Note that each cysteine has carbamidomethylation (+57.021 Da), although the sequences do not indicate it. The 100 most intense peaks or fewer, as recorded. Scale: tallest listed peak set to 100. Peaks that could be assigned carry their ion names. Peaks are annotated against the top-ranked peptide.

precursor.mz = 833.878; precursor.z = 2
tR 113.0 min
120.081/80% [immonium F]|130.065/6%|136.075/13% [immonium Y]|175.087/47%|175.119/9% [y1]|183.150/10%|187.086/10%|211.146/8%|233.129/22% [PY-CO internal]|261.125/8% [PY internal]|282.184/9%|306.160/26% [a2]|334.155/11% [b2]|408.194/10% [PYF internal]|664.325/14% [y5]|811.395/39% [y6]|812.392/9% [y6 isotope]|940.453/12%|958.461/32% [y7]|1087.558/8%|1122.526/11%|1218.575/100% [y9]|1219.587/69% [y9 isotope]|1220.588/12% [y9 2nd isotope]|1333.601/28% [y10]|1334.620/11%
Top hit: FWDPYFFFMNPR (99%)
Molecular formula: C85H103N17O17S | Matched intensity: 78% | Backbone bonds with an ion: 6 of 11 | Source protein: Phospholipid/glycerol acyltransferase domain-containing protein (LOC101254424, A0A3Q7F5E5) | Protein positions: 421-432 | Observed mass: 1665.741 Da | Order not shown by the fragments: F1-W2, P4-Y5, F8-P11

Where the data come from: Derived from Solanum lycopersicum. The sample: strain: Micro-Tom; material: stamens from 10 mm floral buds. The peptides come from proteins digested with trypsin. Instrument = Q Exactive.